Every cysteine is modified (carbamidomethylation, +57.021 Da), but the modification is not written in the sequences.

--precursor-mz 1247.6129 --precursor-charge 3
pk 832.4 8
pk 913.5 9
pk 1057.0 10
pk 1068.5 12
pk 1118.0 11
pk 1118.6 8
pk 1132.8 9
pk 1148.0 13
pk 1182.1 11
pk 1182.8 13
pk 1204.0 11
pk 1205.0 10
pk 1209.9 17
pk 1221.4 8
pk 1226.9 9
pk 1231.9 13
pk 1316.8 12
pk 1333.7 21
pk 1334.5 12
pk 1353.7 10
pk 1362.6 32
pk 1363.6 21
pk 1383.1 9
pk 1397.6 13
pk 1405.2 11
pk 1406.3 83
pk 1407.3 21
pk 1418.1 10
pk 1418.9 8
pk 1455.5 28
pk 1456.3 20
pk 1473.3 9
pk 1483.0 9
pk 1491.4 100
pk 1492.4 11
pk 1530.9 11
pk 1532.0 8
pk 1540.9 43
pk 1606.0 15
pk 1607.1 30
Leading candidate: DGQTEMVAVSGGFVEVRPDHVTILAQAAETAEGIDK
Est. probability: 90%
Modified residues: none | Chemical formula: C160H258N44O57S | Theoretical neutral mass: 3739.8363 Da | Precursor mass error: -5.2 ppm | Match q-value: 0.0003 | Measured neutral mass: 3739.817 Da | Stretches of unproven order: D1-E5, M6-A8, V9-S10, G11-F13, V14-E15, R17-H20, T22-I23, L24-K36
Assignments:
1316.8: y13
1530.9: y15
1068.5: y20²⁺
1118.0: y21²⁺
1231.9: y23²⁺
1362.6: y26²⁺
1455.5: y28²⁺
1606.0: y31²⁺
832.4: b8
1607.1: b16
1057.0: b20²⁺
913.5: b9-H2O or b26³⁺
1132.8: y11 or b12
1148.0: y33³⁺ or b22-H2O²⁺
1532.0: y15 M+1

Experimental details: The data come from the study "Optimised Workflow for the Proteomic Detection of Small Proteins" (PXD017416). The biological source of the sample is Bacillus subtilis subsp. subtilis str. 168. Sample conditions: strain: 168 trp+; material: cells (intracellular proteins); extract: Lys-C digest; method: LTQ Orbitrap Elite, CID. Fragmentation technique: CID. Fragment tolerance: 0.5 m/z.